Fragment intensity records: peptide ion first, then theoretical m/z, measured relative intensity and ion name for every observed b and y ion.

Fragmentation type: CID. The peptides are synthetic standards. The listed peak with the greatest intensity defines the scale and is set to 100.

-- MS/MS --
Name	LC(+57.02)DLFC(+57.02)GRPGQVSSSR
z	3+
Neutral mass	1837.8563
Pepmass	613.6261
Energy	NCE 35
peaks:
- 274.122 = 6 b2
- 389.149 = 9 b3
- 409.212 = 3 y8^2+
- 487.262 = 1 y9^2+
- 502.233 = 4 b4
- 511.731 = 6 b8^2+
- 515.773 = 14 y10^2+
- 535.283 = 2 y5
- 595.788 = 19 y11^2+
- 649.301 = 3 b5
- 652.797 = 2 b11^2+
- 669.323 = 26 y12^2+
- 702.332 = 2 b12^2+
- 725.865 = 21 y13^2+
- 745.848 = 1 b13^2+
- 783.378 = 100 y14^2+
- 809.332 = 1 b6
- 817.416 = 6 y8
- 863.393 = 15 y15^2+

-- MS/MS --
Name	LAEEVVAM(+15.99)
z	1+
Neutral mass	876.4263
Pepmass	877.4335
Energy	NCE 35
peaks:
- 314.171 = 3 b3
- 336.159 = 6 y3
- 435.227 = 7 y4
- 443.214 = 8 b4
- 542.282 = 47 b5
- 564.270 = 4 y5
- 641.350 = 100 b6
- 693.312 = 6 y6
- 712.388 = 95 b7

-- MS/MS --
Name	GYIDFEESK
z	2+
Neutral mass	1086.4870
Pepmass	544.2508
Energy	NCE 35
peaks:
- 221.092 = 27 b2
- 234.145 = 6 y2
- 334.176 = 24 b3
- 363.187 = 7 y3
- 434.208 = 26 y7^2+
- 449.203 = 11 b4
- 492.230 = 9 y4
- 515.740 = 4 y8^2+
- 596.271 = 8 b5
- 639.298 = 20 y5
- 725.314 = 10 b6
- 754.325 = 100 y6
- 854.357 = 9 b7
- 867.409 = 89 y7
- 941.389 = 5 b8

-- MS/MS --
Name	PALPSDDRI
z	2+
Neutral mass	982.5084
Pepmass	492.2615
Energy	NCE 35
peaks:
- 169.097 = 27 b2
- 282.181 = 35 b3
- 288.203 = 3 y2
- 351.674 = 3 y6^2+
- 379.234 = 5 b4
- 403.230 = 10 y3
- 408.217 = 20 y7^2+
- 426.714 = 7 b8^2+
- 581.293 = 7 b6
- 605.289 = 3 y5
- 702.342 = 100 y6
- 815.426 = 14 y7
- 886.463 = 3 y8

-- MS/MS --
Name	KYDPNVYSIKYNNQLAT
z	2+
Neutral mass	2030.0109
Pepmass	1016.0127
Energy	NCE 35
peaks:
- 407.193 = 43 b3
- 432.245 = 1 y4
- 484.230 = 2 b8^2+
- 504.245 = 1 b4
- 546.288 = 2 y5
- 618.288 = 5 b5
- 660.331 = 3 y6
- 686.351 = 3 b11^2+
- 707.372 = 2 y12^2+
- 717.357 = 33 b6
- 743.372 = 2 b12^2+
- 764.394 = 3 y13^2+
- 800.394 = 6 b13^2+
- 812.920 = 6 y14^2+
- 823.394 = 10 y7
- 864.423 = 13 b14^2+
- 870.434 = 4 y15^2+
- 880.420 = 38 b7
- 920.965 = 39 b15^2+
- 951.489 = 49 y8
- 956.484 = 72 b16^2+
- 967.452 = 13 b8
- 1064.573 = 9 y9
- 1080.536 = 48 b9
- 1151.605 = 25 y10
- 1208.631 = 21 b10
- 1314.669 = 32 y11
- 1371.694 = 11 b11
- 1413.737 = 5 y12
- 1485.737 = 6 b12
- 1599.780 = 5 b13
- 1624.833 = 100 y14
- 1739.860 = 5 y15
- 1902.923 = 1 y16